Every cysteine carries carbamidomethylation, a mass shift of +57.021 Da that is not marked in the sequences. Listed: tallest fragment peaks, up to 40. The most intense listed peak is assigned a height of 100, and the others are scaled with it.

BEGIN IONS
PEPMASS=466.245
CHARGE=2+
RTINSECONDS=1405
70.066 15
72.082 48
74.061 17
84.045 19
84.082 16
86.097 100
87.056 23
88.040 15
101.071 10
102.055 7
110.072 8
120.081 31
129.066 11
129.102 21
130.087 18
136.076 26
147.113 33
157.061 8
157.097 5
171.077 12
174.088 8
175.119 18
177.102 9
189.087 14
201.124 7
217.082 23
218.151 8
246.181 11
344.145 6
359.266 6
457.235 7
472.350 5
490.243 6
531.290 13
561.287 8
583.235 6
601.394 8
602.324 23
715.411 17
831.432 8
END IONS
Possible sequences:
* TDLANIER [90%]
Chemical formula: C38H66N12O15
Share of listed intensity explained: 44%
Bond coverage: 4 of 7
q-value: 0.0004
Observed mass: 930.475 Da
Order not shown by the fragments: T1-D2, N5-E7
Labelled peaks:
mz,ion
74.061,a1
84.045,Imm-E-H2O
86.097,Imm-L/I
87.056,Imm-N
88.040,Imm-D
102.055,Imm-E
175.119,y1
189.087,a2
217.082,b2
531.290,y4
602.324,y5
715.411,y6

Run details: The digesting enzyme was trypsin. The technique used to fragment the peptides was HCD.